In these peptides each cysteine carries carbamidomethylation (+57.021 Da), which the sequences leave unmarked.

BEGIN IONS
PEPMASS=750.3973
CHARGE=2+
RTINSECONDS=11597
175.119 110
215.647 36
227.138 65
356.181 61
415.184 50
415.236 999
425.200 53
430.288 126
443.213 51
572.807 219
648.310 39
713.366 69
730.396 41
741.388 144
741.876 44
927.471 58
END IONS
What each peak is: 175.119 (y1 +R), 430.288 (y3 +RV), 730.396 (y6 +GQD), 415.236 (y7²⁺ +V), 572.807 (y10²⁺ +SLD), 227.138 (b2 +[Formyl]-VV), 356.181 (b3 +E), 443.213 (b4 +S), 713.366 (y6-NH3), 927.471 (y8-NH3), 425.200 (b4-H2O), 741.388 (precursor-H2O²⁺), 741.876 (precursor-NH3²⁺)
Match: [Formyl]-VVESLDVGQDRVR
Conf.: 90%
PTMs: formylation on the N-terminus
Chemical formula: C62H106N20O23
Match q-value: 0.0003
From protein: Collagen alpha-3(VI) chain (COL6A3, P12111)
Organism: Homo sapiens
Measured neutral mass: 1498.780 Da

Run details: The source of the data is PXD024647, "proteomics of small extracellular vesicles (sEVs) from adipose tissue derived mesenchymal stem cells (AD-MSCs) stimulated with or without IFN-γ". The sample was sourced from Homo sapiens. Passage 4 cells conditioned serum-free 48 h; supernatant cleared, 0.22 µm filtered, ultracentrifuged at 210,000 g and PBS-washed; DTT/iodoacetamide, trypsin digestion; nanoLC (L-column2 ODS, 50 cm) on Q Exactive Plus, Mascot and Scaffold spectral counting. Sample details: strain: adipose tissue-derived mesenchymal stem cells (passage 4); material: small extracellular vesicles from culture supernatant; treatment: none (control); medium: serum-free advanced DMEM with GlutaMAX; time: 48 h conditioning; extract: ultracentrifugation-enriched small extracellular vesicles, tryptic digest. The proteins had been digested by trypsin.